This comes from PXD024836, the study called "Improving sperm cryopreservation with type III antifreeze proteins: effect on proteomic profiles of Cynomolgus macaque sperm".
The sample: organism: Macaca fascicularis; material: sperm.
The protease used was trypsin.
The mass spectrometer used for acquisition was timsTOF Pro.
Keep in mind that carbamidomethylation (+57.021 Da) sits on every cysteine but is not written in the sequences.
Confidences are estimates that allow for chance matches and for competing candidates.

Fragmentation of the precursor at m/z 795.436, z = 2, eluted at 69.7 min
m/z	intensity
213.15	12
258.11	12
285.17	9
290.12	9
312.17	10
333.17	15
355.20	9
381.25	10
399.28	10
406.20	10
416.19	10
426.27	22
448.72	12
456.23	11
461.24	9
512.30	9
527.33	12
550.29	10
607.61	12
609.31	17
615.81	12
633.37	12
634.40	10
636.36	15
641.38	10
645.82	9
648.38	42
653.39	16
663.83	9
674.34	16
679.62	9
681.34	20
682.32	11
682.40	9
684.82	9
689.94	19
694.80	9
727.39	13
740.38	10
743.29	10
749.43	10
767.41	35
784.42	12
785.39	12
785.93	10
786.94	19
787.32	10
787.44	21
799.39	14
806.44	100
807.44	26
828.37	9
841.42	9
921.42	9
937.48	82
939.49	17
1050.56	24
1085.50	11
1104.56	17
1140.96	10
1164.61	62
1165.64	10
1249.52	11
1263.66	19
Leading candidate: VLNVNLMGTFNVIR
Confidence in the match: 99%
Formula: C71H120N20O19S
Monoisotopic mass: 1588.8759 Da
Bond coverage: 8 of 13
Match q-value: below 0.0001
Observed mass: 1588.857 Da
Annotated peaks: {"b2": 213.15, "b4": 426.27, "b6-17": 636.36, "y5": 648.38, "b6": 653.39, "y6": 749.43, "b7-17": 767.41, "b7": 784.42, "y7": 806.44, "y8": 937.48, "y9": 1050.56, "y10": 1164.61, "y11": 1263.66}